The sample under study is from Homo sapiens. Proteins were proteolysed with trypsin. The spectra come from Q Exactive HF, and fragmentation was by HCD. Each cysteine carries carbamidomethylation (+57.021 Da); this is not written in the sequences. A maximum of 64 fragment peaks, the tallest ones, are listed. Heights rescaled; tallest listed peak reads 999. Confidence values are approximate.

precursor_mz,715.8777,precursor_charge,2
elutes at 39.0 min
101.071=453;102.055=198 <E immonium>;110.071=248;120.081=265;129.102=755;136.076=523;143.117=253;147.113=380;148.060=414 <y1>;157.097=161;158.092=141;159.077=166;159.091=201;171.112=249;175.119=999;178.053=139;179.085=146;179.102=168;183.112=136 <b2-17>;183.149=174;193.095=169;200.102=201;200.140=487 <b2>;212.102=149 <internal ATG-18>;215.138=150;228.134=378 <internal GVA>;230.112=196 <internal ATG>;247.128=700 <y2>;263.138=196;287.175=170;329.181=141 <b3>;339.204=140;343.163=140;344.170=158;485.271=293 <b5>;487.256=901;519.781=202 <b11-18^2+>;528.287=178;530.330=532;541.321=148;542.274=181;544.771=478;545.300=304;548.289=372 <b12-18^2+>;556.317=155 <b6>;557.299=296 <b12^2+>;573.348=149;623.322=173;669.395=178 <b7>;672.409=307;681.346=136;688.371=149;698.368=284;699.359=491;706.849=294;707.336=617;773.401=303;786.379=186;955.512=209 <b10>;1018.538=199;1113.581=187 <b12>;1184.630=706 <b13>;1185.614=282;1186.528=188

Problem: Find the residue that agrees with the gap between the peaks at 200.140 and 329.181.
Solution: Spacing 129.041 -> glutamate (E), residue mass 129.043.

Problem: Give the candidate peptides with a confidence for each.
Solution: KAEGVALTNATGAVE, near certain, 99%

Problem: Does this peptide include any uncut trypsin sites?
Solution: Yes: after K1 (1 in all).